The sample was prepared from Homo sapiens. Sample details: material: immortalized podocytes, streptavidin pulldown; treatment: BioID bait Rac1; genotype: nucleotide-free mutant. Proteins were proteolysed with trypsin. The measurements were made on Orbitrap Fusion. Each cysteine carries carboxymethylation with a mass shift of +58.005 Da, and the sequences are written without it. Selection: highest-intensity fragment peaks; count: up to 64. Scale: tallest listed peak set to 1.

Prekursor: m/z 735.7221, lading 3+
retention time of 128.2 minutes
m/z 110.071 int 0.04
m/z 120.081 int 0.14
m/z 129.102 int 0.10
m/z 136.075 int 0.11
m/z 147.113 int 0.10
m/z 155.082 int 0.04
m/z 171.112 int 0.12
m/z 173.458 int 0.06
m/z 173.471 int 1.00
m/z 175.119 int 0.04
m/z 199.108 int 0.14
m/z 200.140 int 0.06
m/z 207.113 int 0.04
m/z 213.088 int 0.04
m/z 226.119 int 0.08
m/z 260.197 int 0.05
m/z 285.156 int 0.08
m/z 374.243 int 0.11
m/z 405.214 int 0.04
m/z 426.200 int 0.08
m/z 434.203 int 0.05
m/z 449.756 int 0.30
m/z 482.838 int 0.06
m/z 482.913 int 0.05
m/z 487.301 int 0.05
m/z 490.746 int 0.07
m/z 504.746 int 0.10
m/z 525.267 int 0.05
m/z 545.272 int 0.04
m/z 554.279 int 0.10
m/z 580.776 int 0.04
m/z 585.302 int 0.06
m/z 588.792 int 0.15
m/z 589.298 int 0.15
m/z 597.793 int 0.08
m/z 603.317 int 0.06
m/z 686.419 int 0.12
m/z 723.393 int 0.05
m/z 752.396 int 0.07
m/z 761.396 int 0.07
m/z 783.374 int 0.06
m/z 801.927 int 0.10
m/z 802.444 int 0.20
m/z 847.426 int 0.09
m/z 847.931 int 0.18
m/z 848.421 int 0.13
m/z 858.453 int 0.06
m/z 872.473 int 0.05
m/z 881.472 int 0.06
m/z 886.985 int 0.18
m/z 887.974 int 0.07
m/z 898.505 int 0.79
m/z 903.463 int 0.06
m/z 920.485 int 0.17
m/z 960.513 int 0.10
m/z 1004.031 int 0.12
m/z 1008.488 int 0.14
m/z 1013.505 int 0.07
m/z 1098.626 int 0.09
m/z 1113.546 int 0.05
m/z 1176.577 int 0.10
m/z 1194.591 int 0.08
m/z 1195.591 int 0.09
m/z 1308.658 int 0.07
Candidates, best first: unassigned